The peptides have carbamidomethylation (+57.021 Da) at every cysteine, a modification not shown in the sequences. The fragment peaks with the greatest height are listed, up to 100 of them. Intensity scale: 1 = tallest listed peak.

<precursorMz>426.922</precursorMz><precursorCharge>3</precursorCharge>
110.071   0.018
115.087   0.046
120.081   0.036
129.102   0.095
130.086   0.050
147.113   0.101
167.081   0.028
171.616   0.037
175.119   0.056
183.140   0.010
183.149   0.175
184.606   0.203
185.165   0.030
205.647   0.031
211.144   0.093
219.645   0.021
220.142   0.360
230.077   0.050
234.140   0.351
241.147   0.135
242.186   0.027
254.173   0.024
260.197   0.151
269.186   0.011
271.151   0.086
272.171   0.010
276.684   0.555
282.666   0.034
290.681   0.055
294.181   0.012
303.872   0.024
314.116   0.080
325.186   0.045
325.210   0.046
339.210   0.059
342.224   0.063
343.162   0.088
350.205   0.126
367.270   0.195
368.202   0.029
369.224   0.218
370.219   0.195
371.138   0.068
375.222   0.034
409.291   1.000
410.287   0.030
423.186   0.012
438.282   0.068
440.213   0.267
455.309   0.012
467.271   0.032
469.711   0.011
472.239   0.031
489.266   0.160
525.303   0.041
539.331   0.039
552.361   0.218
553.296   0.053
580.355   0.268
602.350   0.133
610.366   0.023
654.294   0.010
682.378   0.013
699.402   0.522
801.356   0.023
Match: GGRVPLPINDLK (0.99)
Modified residues: none
Chemical formula: C57H99N17O16
Theoretical neutral mass: 1277.7456 Da
Backbone bonds with an ion: 9 of 11
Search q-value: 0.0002
Neutral mass: 1277.744 Da
Residues whose order the peaks leave open: G1-R3
Annotation: y(1)-H2O 129.102, y(1)-NH3 130.086, y(1) 147.113, b(5)²⁺ 234.140, y(2)-H2O 242.186, y(2) 260.197, b(3) 271.151, b(6)²⁺ 290.681, int(PIN) 325.186, b(7)²⁺ 339.210, a(4) 342.224, int(IND) 343.162, y(6)²⁺ 350.205, b(4) 370.219, y(3) 375.222, int(PIND) 440.213, b(5) 467.271, y(4)-NH3 472.239, y(4) 489.266, a(6) 552.361, int(PINDL) 553.296, b(6) 580.355, y(5) 602.350, y(6)-NH3 682.378, y(6) 699.402

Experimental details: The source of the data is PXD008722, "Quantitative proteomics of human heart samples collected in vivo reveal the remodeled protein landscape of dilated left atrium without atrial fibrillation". The sample analysed here came from Homo sapiens. Experimental condition: material: right atrium biopsy; clinical group: mitral valve regurgitation; fraction: 9. The digest was prepared with trypsin. Note that the data were acquired on Q Exactive with HCD fragmentation.